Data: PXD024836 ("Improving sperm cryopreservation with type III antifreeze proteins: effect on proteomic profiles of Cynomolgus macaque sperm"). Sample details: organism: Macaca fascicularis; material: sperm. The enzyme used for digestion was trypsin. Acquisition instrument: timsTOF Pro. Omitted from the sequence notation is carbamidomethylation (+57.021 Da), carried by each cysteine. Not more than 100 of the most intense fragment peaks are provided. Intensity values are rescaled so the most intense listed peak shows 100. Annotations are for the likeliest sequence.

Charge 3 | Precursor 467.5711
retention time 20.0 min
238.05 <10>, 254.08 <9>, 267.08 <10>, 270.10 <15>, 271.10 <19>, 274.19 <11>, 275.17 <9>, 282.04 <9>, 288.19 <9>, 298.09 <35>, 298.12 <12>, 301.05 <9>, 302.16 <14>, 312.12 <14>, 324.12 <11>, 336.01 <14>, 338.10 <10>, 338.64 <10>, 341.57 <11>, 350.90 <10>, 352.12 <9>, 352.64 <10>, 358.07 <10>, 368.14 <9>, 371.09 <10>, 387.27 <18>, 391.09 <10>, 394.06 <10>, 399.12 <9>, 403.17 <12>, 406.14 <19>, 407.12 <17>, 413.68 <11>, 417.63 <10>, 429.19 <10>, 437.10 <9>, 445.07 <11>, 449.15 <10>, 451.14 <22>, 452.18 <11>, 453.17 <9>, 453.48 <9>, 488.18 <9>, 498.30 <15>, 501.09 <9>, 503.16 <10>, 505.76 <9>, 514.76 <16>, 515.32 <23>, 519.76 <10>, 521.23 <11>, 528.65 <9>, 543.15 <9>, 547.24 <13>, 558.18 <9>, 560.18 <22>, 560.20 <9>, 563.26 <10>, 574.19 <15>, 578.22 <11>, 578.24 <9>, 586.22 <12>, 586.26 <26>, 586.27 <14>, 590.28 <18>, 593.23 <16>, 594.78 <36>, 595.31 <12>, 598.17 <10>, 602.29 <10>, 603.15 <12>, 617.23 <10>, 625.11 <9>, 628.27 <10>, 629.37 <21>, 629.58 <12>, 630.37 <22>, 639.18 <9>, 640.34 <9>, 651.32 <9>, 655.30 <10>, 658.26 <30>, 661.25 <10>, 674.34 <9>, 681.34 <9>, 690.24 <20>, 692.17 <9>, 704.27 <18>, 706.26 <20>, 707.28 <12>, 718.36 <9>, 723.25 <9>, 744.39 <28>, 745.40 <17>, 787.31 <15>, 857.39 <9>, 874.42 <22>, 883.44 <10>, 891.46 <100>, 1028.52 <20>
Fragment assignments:
274.19 y2+
387.27 y3+
515.32 y4+
629.37 y5+
744.39 y6+
891.46 y7+
1028.52 y8+
514.76 y8++
594.78 y9++
651.32 y10++
498.30 y4-NH3+
874.42 y7-NH3+
505.76 y8-H2O++
586.26 y9-NH3++
Top hit: VICHFDNQLVR
Reliability: very high
Mods: only the fixed ones; Elemental formula: C61H97N19O17S; Calculated monoisotopic mass: 1399.7031 Da; Share of listed intensity explained: 25%; Bonds covered: 9 of 10